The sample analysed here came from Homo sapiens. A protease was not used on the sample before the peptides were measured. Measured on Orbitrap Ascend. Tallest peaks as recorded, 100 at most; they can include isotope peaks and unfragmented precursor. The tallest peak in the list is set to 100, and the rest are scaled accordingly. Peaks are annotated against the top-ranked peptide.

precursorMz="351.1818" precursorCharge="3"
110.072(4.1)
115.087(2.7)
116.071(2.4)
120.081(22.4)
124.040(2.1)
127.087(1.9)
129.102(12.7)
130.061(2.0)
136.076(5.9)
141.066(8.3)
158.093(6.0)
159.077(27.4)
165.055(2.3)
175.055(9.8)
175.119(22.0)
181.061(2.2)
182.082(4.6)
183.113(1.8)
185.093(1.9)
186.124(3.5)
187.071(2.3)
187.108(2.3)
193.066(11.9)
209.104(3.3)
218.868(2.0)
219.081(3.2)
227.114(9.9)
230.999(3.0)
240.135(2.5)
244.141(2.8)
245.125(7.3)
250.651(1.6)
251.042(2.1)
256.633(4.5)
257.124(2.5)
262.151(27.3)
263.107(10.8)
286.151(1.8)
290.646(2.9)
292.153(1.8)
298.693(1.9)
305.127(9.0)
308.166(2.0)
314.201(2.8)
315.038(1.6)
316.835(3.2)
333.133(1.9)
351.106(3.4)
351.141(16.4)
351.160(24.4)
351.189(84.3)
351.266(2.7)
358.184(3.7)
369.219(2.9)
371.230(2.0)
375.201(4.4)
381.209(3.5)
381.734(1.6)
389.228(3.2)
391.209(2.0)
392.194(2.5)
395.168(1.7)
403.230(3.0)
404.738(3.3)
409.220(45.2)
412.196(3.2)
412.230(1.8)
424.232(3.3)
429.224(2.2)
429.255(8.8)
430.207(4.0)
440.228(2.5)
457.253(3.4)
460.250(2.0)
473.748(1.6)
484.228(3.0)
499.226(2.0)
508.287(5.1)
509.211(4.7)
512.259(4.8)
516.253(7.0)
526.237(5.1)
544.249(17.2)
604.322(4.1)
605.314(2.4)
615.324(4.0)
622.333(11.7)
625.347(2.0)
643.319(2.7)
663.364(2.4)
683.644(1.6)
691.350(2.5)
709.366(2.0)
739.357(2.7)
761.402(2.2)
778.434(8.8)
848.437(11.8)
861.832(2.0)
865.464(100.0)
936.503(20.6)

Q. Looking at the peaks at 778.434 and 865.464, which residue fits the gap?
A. The difference is 87.030, which corresponds to serine (S), residue mass 87.032.

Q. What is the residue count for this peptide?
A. 9 residues.

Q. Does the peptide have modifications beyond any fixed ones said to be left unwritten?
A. No, none.

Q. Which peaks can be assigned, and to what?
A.
- 175.119: y1
- 262.151: y2
- 409.220: y3
- 508.287: y4
- 622.333: y5
- 778.434: y6
- 865.464: y7
- 936.503: y8
- 187.071: b2
- 430.207: b4
- 544.249: b5
- 643.319: b6
- 158.093: y1-NH3
- 244.141: y2-H2O
- 245.125: y2-NH3
- 391.209: y3-H2O
- 392.194: y3-NH3
- 604.322: y5-H2O
- 761.402: y6-NH3
- 381.209: y6-NH3²⁺
- 848.437: y7-NH3
- 424.232: y7-H2O²⁺
- 412.196: b4-H2O
- 526.237: b5-H2O
- 159.077: a2
- 516.253: a5
- 615.324: a6
- 358.184: internal SRN
- 429.224: internal ASRN
- 457.253: internal SRNV
- 120.081: Imm-F

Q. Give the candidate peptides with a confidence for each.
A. DASRNVFSR
Probability: 99%

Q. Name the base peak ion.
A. The annotation at m/z 865.464 is y7, which stands for the last 7 residues (SRNVFSR), charge 1+.

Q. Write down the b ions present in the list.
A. b2, b4, b5 and b6.

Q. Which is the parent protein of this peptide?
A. Capping protein, Arp2/3 and myosin-I linker protein 2 (CARMIL2, Q6F5E8), residues 436 to 444.